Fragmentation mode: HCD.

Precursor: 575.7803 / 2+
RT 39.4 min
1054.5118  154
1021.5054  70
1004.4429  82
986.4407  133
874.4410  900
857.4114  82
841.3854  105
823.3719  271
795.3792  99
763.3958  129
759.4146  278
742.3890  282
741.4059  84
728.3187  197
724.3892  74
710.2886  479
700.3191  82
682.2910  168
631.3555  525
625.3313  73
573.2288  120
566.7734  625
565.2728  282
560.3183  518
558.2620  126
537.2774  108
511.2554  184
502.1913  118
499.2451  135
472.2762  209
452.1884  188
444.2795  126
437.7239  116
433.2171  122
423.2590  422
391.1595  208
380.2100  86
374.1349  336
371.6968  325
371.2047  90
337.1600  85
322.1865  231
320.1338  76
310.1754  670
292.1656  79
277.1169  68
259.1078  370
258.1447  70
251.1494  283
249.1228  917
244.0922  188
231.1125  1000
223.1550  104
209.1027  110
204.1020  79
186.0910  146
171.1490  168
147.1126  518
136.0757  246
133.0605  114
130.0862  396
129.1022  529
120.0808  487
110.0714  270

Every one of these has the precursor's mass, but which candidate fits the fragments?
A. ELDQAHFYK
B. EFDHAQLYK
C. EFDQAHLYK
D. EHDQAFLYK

EFDQAHLYK, labeled C. Count the b and y ions that match: 6 for A, 12 for B, 14 for C and 7 for D.

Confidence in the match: almost certain
Assignments:
y1 +K 147.1126
y2 +Y 310.1754
y3 +L 423.2590
y4 +H 560.3183
y5 +A 631.3555
y6 +Q 759.4146
y6²⁺ 380.2100
y7 +D 874.4410
y7²⁺ 437.7239
y8 +F 1021.5054
y8²⁺ 511.2554
b2 +EF 277.1169
b7 841.3854
b8 +Y 1004.4429
y1-H2O 129.1022
y1-NH3 130.0862
y2-H2O 292.1656
y6-NH3 742.3890
y6-NH3²⁺ 371.6968
y7-NH3 857.4114
b2-H2O 259.1078
b3-H2O 374.1349
b4-H2O 502.1913
b5-H2O 573.2288
b6-H2O 710.2886
b7-H2O 823.3719
b8-H2O 986.4407
a2 249.1228
prec-H2O²⁺ 566.7734
AH internal 209.1027
HL-CO internal 223.1550
DQ internal 244.0922
HL internal 251.1494
AHL internal 322.1865
QAH internal 337.1600
FDQ internal 391.1595
DQAH internal 452.1884
imm H 110.0714
imm F 120.0808
imm Y 136.0757